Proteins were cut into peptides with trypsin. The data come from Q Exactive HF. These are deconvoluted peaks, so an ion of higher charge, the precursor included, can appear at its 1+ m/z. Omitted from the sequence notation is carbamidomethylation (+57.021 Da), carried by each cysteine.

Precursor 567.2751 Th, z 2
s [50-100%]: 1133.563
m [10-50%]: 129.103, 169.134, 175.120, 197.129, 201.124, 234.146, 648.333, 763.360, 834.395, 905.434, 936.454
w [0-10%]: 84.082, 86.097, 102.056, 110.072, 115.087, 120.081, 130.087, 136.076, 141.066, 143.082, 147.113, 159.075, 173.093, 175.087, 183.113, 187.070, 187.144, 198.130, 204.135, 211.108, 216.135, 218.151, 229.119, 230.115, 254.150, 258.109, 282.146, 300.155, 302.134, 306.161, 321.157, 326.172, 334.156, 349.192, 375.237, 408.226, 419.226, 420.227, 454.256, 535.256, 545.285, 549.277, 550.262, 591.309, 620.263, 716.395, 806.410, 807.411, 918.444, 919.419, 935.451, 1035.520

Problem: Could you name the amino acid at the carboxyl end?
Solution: Arginine, R.

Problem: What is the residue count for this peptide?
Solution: It has 11 residues.

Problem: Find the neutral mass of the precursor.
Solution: (m/z − 1.00728) × 2 = 1132.536 Da.

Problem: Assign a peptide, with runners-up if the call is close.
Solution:
1. EVAADGSESIR - 0.99

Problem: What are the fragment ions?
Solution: imm L/I = 86.097 | a1 = 102.056 | y1 = 175.120 | a2 = 201.124 | b2-H2O = 211.108 | b2 = 229.119 | internal AAD = 258.109 | b3-H2O = 282.146 | b3 = 300.155 | y3 = 375.237 | y5 = 591.309 | y6 = 648.333 | y7 = 763.360 | y8 = 834.395 | y9 = 905.434